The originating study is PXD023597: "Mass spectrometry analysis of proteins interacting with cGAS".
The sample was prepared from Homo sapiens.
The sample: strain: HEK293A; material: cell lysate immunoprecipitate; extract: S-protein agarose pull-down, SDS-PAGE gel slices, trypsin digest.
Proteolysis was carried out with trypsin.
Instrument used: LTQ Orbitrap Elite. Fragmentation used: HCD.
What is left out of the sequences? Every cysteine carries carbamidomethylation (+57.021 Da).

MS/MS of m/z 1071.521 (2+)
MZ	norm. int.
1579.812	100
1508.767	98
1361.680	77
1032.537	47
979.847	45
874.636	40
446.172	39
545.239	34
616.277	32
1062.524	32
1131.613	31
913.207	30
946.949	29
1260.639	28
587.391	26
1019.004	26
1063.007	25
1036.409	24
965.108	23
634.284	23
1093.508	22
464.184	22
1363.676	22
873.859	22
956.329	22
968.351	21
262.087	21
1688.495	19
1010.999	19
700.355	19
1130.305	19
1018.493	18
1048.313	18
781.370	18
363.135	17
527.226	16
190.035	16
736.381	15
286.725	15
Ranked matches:
- TCTTVAFTQ(deam)VNSEDKGALAK 98%
Formula: C90H148N24O34S | Monoisotopic mass: 2141.0310 Da | Share of listed intensity explained: 59% | Bond coverage: 10 of 19 | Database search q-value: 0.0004 | Protein match: Large ribosomal subunit protein eL8 (RPL7A, P62424) | Position in protein: 198-217 | Species: Homo sapiens
Identified fragments: {"262.087": "b2", "363.135": "b3", "446.172": "b4-18", "464.184": "b4", "545.239": "b5-18", "587.391": "y6", "616.277": "b6-18", "634.284": "b6", "781.370": "b7", "1032.537": "y10", "1062.524": "precursor-18^2", "1063.007": "precursor-17^2", "1093.508": "b10-17", "1131.613": "y11", "1260.639": "y12", "1361.680": "y13", "1508.767": "y14", "1579.812": "y15"}